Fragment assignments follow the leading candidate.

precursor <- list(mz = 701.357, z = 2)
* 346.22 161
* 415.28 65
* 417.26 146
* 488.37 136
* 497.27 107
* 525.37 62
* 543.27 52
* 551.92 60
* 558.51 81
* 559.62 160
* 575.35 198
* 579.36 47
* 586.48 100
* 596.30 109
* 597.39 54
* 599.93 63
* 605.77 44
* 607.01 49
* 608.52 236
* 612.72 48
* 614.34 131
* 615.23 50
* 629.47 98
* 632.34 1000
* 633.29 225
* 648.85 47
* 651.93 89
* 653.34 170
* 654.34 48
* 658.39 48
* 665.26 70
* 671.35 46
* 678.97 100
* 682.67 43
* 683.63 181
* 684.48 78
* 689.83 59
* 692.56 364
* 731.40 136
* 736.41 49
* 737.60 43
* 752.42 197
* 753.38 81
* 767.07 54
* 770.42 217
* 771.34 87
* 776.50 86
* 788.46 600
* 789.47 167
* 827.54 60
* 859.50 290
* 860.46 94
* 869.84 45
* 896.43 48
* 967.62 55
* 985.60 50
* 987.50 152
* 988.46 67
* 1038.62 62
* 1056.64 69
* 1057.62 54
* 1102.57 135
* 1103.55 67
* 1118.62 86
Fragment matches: 346.22 y3, 415.28 b4, 417.26 y4, 488.37 y5, 525.37 b5-H2O, 543.27 b5, 551.92 y12 2+, 575.35 y6, 596.30 b6-H2O, 608.52 y13 2+, 614.34 b6, 632.34 y7, 633.29 y7 iso1, 651.93 y14 2+, 653.34 b7-H2O, 671.35 b7, 692.56 p-H2O 2+, 731.40 y8, 752.42 b8-H2O, 770.42 b8, 771.34 b8 iso1, 788.46 y9, 789.47 y9 iso1, 827.54 b9, 859.50 y10, 860.46 y10 iso1, 896.43 b10-H2O, 967.62 b11-H2O, 985.60 b11, 987.50 y11, 988.46 y11 iso1, 1038.62 b12-H2O, 1056.64 b12, 1057.62 b12 iso1, 1102.57 y12, 1103.55 y12 iso1
Ranked matches:
1. VSIDQAGVGSAAGNR (confidence 99%)
Mods: none
Elemental formula: C56H96N20O22
Calculated mass: 1400.7008 Da
Share of listed intensity explained: 74%
From protein: Peptidase M11 gametolysin domain-containing protein (CHLRE_03g170850v5, A0A2K3DX32)
Location: 520-534
Observed mass: 1400.699 Da

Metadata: The material is from Chlamydomonas reinhardtii. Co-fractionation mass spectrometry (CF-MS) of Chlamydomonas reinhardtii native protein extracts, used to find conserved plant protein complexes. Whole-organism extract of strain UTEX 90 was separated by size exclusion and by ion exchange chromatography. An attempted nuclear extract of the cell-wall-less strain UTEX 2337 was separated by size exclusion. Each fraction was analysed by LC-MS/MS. Sample details: run type: fraction series; strain: UTEX 2337 (cell wall-less); material: whole cells; extract: nuclear extract (CelLytic PN kit); method: size exclusion fractionation (BioSep-SEC-s4000), Orbitrap Fusion; fraction: 27. The sample was digested using trypsin. Fragment masses are of low resolution, good to about 0.5 m/z.